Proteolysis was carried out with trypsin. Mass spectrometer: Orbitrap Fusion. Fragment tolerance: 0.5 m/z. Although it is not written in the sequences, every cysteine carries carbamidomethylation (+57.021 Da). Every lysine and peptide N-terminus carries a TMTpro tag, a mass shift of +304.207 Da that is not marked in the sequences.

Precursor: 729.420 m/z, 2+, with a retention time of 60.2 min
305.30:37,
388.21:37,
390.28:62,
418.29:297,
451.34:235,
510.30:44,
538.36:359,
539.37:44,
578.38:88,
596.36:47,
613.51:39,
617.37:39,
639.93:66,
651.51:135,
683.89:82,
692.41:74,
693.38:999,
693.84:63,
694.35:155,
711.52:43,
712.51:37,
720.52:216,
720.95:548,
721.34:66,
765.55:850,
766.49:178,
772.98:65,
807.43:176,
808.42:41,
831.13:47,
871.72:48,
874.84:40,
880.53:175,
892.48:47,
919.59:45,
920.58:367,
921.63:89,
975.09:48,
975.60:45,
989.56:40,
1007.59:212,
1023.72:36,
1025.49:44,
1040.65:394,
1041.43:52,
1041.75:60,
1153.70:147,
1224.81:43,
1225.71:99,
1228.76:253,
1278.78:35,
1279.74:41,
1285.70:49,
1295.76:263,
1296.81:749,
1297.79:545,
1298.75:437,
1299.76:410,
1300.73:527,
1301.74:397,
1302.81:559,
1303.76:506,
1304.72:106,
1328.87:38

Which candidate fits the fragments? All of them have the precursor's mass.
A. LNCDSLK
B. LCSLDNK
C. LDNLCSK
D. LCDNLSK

D
b and y ions matched: 8 for A, 6 for B, 6 for C and 12 for D.

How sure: 99%
Peak assignments: b3+ (693.38) | y4+ (765.55) | y6+ (1040.65) | b5+ (920.58) | y2+ (538.36) | b1+ (418.29) | y1+ (451.34) | p-H2O++ (720.52) | b6+ (1007.59) | y4+ 13C (766.49) | b4+ (807.43) | y5+ (880.53) | y3+ (651.51) | b5+ 13C (921.63) | b2+ (578.38) | a1+ (390.28) | a5+ (892.48) | y2+ 13C (539.37) | b4+ 13C (808.42) | b6-H2O+ (989.56)